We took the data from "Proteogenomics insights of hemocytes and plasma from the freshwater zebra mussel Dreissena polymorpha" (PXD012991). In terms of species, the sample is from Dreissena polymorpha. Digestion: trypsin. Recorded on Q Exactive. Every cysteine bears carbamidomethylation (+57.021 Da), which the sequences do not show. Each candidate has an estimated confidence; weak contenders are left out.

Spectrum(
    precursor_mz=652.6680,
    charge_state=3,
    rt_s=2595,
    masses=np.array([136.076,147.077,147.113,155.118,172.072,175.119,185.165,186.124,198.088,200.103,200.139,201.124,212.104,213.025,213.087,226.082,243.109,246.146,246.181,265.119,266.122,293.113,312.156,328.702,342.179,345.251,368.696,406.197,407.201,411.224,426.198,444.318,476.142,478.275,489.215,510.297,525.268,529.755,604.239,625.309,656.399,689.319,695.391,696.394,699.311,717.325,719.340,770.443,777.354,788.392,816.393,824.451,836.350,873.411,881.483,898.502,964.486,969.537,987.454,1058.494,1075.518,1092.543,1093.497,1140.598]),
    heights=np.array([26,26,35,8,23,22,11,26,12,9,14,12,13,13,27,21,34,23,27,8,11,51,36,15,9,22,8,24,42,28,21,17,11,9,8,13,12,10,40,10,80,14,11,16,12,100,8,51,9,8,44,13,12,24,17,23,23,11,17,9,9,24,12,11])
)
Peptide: KCAEDLVGNAQNPDVVVK
Conf.: secure
Modifications: only the fixed ones
Formula: C82H138N24O29S
Precursor mass error: +2.0 ppm
Share of listed intensity explained: 58%
Backbone bonds with an ion: 13 of 17
Protein: Succinate--CoA ligase [ADP-forming] subunit beta, mitochondrial (DPMN_137874, A0A9D4G698)
Protein positions: 66-83
Measured neutral mass: 1954.982 Da
Order taken from the database: K1-E4, P13-D14
Marked peaks: 147.113 y1, 172.072 int. GN, 200.103 int. AQ, 212.104 int. NP, 213.087 int. PD, 243.109 int. QN, 246.181 y2, 312.156 int. PDV, 328.702 y6++, 342.179 int. VGNA, 345.251 y3, 411.224 int. PDVV, 426.198 int. NPDV, 444.318 y4, 476.142 int. CAED, 489.215 b4, 529.755 b10++, 604.239 b5, 656.399 y6, 699.311 b6-H2O, 717.325 b6, 770.443 y7, 816.393 b7, 873.411 b8, 881.483 y8-NH3, 898.502 y8, 969.537 y9, 987.454 b9, 1058.494 b10, 1140.598 y11